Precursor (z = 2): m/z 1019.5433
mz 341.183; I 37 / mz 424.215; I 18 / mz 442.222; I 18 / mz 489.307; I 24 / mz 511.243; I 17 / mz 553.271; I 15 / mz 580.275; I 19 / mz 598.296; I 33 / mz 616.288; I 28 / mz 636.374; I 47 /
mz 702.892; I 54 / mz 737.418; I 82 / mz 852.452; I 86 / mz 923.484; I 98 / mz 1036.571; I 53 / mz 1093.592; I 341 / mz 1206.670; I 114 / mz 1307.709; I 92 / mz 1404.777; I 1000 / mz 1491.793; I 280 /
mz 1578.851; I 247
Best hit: ASLSTSSPTLGLADTFTQLK
Confidence: 99%
Mods: none | Calculated mass: 2037.0630 Da | Error: +4.4 ppm | Cleavages seen: 12 of 19 | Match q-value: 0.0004 | Precursor neutral mass: 2037.072 Da | Peptide ends: one end was not made by the enzyme | Stretches of unproven order: A1-T5, T17-K20
Peak assignments: b4-H2O (341.183); b5-H2O (442.222); y4 (489.307); b7-H2O (616.288); y5 (636.374); y13^2 (702.892); y6 (737.418); y7 (852.452); y8 (923.484); y9 (1036.571); y10 (1093.592); y11 (1206.670); y12 (1307.709); y13 (1404.777); y14 (1491.793); y15 (1578.851)

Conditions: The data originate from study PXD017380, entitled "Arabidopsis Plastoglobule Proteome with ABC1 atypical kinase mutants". Material from Arabidopsis thaliana was analysed. The sample: strain: Col-0; time: 2.5 weeks growth; medium: soil, 16 hour photoperiod. The proteins had been digested by trypsin. Spectra were acquired on Q Exactive.